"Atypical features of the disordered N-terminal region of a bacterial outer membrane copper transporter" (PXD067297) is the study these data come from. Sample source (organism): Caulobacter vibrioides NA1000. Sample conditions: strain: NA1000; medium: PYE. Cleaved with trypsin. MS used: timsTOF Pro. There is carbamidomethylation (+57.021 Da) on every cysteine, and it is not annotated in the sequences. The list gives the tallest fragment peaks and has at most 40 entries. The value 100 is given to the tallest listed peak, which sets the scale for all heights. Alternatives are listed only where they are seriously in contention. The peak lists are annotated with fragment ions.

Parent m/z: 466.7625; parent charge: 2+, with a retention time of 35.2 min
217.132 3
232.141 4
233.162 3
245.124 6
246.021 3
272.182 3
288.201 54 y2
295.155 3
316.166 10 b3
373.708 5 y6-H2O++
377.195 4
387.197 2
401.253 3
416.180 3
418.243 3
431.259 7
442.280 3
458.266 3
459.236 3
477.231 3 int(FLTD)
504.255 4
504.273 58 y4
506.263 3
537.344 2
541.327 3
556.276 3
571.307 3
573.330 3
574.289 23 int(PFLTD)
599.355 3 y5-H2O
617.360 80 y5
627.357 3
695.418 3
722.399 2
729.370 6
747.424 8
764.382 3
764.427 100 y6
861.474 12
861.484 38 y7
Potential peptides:
1. APFLTDIR (near certain, 99%)
Modifications: none
Formula: C43H69N11O12
Theoretical neutral mass: 931.5127 Da
Precursor error: -2.4 ppm
Share of listed intensity explained: 77%
Backbone bonds with an ion: 5 of 7
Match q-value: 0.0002
Protein's organism: Caulobacter vibrioides
Observed mass: 931.510 Da
Order not shown by the fragments: T5-D6, I7-R8